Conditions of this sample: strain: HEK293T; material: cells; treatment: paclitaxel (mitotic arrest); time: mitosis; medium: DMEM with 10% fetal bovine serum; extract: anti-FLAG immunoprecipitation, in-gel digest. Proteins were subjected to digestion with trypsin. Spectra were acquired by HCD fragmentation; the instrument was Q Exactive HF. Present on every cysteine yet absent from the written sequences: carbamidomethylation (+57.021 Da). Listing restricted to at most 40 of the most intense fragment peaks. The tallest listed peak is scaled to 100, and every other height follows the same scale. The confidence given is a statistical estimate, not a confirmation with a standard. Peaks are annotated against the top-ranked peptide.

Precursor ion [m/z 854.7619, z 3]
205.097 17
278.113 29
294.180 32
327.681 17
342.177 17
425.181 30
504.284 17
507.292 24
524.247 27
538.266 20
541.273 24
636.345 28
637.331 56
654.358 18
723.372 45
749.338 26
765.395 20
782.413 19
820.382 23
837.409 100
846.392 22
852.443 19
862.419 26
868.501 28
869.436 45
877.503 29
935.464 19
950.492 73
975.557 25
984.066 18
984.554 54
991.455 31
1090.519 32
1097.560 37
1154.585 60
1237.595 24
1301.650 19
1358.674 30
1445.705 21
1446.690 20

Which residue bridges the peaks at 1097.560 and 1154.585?
The residue mass of glycine (G) is 57.021, which matches the gap of 57.025.

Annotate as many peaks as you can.
ion	m/z
y2	294.180
y4	507.292
y6	723.372
y7	837.409
y8	950.492
y9	1097.560
y10	1154.585
y11	1301.650
y12	1358.674
y13	1445.705
b5	541.273
b6	654.358
b7	782.413
b8	869.436
y7-NH3	820.382
b5-NH3	524.247
b6-NH3	637.331
b7-NH3	765.395
int GF	205.097
int LNN	342.177

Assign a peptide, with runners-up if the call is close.
QALNNLQSTFSGFGFINSENVFK [99%]

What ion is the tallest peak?
The peak at m/z 837.409 comes from y7, that is, the last 7 residues (NSENVFK), charge 1+.